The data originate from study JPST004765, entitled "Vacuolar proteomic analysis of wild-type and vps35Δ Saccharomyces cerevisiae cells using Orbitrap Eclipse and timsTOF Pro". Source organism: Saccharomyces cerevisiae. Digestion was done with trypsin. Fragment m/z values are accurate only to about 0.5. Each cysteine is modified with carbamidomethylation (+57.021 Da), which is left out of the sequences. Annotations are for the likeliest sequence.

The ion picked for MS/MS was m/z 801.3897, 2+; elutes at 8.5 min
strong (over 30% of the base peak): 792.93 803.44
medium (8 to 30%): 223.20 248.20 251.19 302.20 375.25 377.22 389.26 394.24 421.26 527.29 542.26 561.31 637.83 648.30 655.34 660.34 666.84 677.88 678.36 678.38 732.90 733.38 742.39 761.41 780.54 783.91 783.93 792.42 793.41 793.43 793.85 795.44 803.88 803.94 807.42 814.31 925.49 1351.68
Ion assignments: y6 at 678.36; prec-H2O^2 at 792.42; b7 at 795.44; y13^2 at 732.90; y2 at 248.20; a2 at 223.20; y6-H2O at 660.34; y7 at 807.42; y12 at 1351.68; b2 at 251.19; b4-H2O at 421.26; b12^2 at 677.88
First choice: HLSTENLETNNTTK (confidence 90%)
Molecular formula: C65H108N20O27 | Share of listed intensity explained: 28% | Stretches of unproven order: S3-L7, T9-T12, T13-K14